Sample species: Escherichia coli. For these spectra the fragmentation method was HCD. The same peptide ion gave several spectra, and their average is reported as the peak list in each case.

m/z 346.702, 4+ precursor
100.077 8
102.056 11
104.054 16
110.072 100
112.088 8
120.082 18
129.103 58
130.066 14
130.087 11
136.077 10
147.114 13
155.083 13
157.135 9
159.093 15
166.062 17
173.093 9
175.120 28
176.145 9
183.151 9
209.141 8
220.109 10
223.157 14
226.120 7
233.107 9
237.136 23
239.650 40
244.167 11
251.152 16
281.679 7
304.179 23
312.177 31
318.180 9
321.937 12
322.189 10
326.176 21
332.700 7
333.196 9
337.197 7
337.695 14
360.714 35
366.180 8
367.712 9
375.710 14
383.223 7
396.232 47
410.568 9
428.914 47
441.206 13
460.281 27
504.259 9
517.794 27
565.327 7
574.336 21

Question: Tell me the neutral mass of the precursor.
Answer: A neutral mass of 1382.779 Da follows from (m/z − 1.00728) × 4.

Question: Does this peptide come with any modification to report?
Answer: No modifications to list.

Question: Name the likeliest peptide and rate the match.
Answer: VHLDKALEFRR, confident, 99%

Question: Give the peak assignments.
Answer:
- 175.120: y1
- 239.650: y3^2+
- 360.714: y5^2+
- 396.232: y6^2+
- 460.281: y7^2+
- 517.794: y8^2+
- 574.336: y9^2+
- 383.223: y9^3+
- 428.914: y10^3+
- 321.937: y10^4+
- 237.136: b2
- 565.327: y9-H2O^2+
- 209.141: a2
- 223.157: internal HL-CO
- 251.152: internal HL
- 304.179: internal FR
- 366.180: internal HLD
- 102.056: Imm-E
- 110.072: Imm-H
- 112.088: Imm-R-NH3
- 120.082: Imm-F
- 322.189: y10^4+ isotope